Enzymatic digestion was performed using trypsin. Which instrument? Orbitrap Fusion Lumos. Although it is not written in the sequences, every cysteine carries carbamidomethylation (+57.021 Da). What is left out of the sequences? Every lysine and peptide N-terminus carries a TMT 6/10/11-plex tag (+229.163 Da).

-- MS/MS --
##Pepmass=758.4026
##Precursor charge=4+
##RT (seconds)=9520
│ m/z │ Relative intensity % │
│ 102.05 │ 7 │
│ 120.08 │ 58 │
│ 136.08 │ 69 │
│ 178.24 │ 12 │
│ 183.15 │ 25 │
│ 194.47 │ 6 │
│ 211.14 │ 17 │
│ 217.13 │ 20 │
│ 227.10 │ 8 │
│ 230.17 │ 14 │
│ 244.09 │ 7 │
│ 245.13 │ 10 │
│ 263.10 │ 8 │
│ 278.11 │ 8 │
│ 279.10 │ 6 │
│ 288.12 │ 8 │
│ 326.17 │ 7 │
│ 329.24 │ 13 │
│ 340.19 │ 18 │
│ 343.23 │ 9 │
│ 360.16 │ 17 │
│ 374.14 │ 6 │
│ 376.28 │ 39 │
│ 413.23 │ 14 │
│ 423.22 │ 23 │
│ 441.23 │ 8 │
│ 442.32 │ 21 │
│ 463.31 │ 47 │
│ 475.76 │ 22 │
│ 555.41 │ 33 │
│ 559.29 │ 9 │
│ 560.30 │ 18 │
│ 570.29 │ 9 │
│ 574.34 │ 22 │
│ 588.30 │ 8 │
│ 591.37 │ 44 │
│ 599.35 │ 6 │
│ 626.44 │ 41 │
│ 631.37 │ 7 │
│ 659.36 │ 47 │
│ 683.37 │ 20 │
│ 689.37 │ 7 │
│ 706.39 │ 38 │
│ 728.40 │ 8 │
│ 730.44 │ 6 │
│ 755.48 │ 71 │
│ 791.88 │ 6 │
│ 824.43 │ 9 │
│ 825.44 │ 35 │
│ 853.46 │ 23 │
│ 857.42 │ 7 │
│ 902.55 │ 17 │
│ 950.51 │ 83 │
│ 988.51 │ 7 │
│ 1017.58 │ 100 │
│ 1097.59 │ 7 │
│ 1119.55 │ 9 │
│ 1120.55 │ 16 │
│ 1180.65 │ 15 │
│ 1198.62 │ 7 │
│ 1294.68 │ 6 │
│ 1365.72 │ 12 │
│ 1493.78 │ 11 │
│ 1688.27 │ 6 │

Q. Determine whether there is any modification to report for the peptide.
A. None to report.

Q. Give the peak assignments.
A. imm(E) (102.05), imm(F) (120.08), imm(Y) (136.08), int. PL-CO (183.15), int. PL (211.14), int. FP-CO (217.13), intact tag (230.17), int. DQ (244.09), int. FP (245.13), int. FD (263.10), int. YN (278.11), int. DY (279.10), b1 (329.24), int. PLE (340.19), int. PFD (360.16), y1 (376.28), int. PLET (441.23), b2 (442.32), y2 (463.31), y6++ (475.76), b3 (555.41), y3-NH3 (574.34), int. PLETF (588.30), y3 (591.37), b4 (626.44), y4-NH3 (689.37), y4 (706.39), b5 (755.48), y12-H2O++ (824.43), y5 (853.46), b6 (902.55), y6 (950.51), b7 (1017.58), y7 (1097.59), b8 (1180.65), y8 (1198.62), b9 (1294.68), b10 (1365.72), b11 (1493.78)

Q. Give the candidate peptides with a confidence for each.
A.
1. VILAEFDYNAQPLETFPFDQSK (99%)

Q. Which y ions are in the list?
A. y1, y2, y3, y4, y5, y6, y7 and y8.

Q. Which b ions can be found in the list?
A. b1, b2, b3, b4, b5, b6, b7, b8, b9, b10 and b11.